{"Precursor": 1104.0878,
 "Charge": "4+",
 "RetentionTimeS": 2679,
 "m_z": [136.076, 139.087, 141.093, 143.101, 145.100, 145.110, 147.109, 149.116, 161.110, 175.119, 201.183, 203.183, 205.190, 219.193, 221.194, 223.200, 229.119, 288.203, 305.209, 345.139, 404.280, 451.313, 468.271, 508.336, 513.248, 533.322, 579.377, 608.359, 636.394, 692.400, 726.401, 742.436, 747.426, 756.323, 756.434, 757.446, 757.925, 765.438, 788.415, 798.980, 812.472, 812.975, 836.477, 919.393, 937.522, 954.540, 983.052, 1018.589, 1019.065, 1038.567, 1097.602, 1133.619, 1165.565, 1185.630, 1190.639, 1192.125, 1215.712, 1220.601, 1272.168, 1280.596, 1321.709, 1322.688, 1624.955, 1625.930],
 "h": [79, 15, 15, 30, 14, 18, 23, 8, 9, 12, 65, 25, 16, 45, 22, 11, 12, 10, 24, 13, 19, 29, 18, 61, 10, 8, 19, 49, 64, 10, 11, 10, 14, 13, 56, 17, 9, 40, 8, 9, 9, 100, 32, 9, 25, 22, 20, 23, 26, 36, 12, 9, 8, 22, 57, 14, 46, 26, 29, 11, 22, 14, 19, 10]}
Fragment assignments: y1 451.313, y2 508.336, y3 579.377, y4 636.394, y5 765.438, y6 836.477, y7 937.522, y8 1038.567, y9 1185.630, b1 468.271, b5 1215.712, b5²⁺ 608.359, b7²⁺ 692.400, b8²⁺ 756.434, b9 1624.955, b9²⁺ 812.975, b11²⁺ 954.540, b12²⁺ 983.052, b15²⁺ 1097.602, b17²⁺ 1190.639, b18²⁺ 1272.168, b19²⁺ 1321.709, y5-H2O 747.426, internal-VE 229.119, internal-TGAD 345.139, imm(Y) 136.076, whole tag 305.209
Best hit: [iTRAQ8plex]-YSIK[iTRAQ8plex]DPAQLPWGATGADYVVESTGLFTTAEGAGK[iTRAQ8plex] (99%)
Molecular formula: C179[13C]21H310N47[15N]3O61
Precursor mass error: -2.0 ppm
Protein match: Glyceraldehyde-3-phosphate dehydrogenase (MAE_34890, B0JMM6)
Location: 76-109
Precursor neutral mass: 4412.322 Da
Peptide ends: one end was not made by the enzyme
Order taken from the database: S2-D5, P6-A7, P10-W11, A13-G15, A16-D17, V20-L25

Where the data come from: Organism(s): Microcystis aeruginosa. Conditions of this sample: strain: FACHB-905; material: cells; medium: BG-11 with varied phosphorus; time: 7 days; mixed conditions: phosphorus 5.4 mg/L (2 replicates), 0.054 mg/L (3 replicates), 0 mg/L (3 replicates); fraction: SCX fraction 9. The sample was digested using trypsin. Recorded with HCD fragmentation (instrument: Q Exactive HF).